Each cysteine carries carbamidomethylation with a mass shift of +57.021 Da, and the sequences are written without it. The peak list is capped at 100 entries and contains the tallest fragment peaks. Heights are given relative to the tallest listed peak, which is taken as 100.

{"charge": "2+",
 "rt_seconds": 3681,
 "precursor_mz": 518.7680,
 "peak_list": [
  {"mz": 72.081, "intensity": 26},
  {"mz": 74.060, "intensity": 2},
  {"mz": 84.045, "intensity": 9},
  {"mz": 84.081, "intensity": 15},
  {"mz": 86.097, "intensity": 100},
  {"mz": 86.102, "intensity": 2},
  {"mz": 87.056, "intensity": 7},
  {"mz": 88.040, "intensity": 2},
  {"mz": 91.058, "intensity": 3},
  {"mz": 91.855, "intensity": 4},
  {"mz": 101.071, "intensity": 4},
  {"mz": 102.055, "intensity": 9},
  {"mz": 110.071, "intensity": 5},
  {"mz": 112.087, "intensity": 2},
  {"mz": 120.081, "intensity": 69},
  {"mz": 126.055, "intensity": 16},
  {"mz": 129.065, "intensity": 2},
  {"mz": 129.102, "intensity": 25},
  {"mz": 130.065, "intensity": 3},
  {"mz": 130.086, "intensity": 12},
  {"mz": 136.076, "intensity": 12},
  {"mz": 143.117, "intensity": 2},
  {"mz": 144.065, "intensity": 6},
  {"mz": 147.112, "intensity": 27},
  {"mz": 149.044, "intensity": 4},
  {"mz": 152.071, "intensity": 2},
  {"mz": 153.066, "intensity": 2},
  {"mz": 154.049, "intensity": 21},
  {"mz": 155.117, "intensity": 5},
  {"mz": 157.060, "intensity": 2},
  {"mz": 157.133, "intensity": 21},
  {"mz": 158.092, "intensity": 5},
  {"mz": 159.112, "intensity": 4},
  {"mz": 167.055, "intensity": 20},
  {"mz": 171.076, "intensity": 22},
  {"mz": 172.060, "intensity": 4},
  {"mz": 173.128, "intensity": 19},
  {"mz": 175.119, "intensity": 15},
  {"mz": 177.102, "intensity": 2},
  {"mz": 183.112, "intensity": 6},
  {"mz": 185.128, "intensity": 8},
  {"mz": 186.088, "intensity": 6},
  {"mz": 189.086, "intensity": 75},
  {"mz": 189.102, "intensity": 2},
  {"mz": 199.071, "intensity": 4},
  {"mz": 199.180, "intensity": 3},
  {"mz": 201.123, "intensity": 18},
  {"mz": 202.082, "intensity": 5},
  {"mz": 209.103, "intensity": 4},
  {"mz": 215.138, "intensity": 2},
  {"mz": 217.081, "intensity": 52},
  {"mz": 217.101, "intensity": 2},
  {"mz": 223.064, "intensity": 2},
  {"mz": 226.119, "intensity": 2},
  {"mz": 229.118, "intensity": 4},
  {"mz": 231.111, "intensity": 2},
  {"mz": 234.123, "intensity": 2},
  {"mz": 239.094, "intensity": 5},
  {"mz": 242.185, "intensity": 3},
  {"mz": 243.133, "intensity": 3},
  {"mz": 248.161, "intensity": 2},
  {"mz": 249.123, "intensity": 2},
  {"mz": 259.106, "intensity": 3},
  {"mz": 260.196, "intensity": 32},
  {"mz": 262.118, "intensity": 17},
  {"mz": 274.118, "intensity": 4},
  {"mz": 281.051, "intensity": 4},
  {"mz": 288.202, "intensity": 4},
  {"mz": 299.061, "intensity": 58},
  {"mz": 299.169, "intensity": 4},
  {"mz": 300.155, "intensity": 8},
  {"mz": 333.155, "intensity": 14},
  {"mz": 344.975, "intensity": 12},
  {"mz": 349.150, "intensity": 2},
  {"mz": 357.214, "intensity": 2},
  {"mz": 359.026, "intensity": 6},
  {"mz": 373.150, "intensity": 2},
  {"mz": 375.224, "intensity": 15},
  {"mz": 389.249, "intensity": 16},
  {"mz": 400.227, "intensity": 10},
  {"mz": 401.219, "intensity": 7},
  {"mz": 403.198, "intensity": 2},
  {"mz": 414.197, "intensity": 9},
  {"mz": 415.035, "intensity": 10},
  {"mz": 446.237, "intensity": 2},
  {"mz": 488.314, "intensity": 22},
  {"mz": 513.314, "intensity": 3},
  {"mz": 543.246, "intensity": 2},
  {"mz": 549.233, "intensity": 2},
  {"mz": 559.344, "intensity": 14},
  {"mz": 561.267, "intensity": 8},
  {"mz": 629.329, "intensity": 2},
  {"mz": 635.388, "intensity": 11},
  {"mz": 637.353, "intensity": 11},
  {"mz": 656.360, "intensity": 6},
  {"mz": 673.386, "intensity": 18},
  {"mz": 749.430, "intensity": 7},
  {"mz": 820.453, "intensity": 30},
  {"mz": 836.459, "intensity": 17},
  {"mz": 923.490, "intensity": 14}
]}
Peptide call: SEFNAIDIK, probability 99%
PTMs: none; Formula: C46H73N11O16; Theoretical neutral mass: 1035.5237 Da; Error: -2.1 ppm; Cleavages seen: 7 of 8; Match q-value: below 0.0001; Source protein: Leucine aminopeptidase 2 (LAP2, Q10740); Position in protein: 535-543; Measured neutral mass: 1035.521 Da
Peak labels:
- 147.112: y1+
- 260.196: y2+
- 375.224: y3+
- 559.344: y5+
- 673.386: y6+
- 820.453: y7+
- 217.081: b2+
- 549.233: b5+
- 129.102: y1-H2O+
- 130.086: y1-NH3+
- 242.185: y2-H2O+
- 357.214: y3-H2O+
- 656.360: y6-NH3+
- 199.071: b2-H2O+
- 189.086: a2+
- 157.133: int AI-CO
- 158.092: int NA-CO
- 185.128: int AI
- 186.088: int NA
- 201.123: int ID-CO
- 229.118: int ID
- 234.123: int FN-CO
- 262.118: int FN
- 299.169: int NAI
- 300.155: int AID
- 333.155: int FNA
- 414.197: int NAID
- 446.237: int FNAI
- 84.045: imm(E-H2O)
- 84.081: imm(K-NH3)
- 86.097: imm(L/I)
- 87.056: imm(N)
- 88.040: imm(D)
- 102.055: imm(E)
- 120.081: imm(F)

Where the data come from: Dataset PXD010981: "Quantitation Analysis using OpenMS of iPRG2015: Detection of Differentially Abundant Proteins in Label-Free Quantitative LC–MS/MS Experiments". Organism: Saccharomyces cerevisiae. Conditions of this sample: strain: S288c (ATCC 204508); material: tryptic digest of whole cells with spiked-in protein digests; spike-in mixture: sample 1. The peptides come from proteins digested with trypsin. The measurements used Q Exactive as the mass spectrometer and HCD for fragmentation.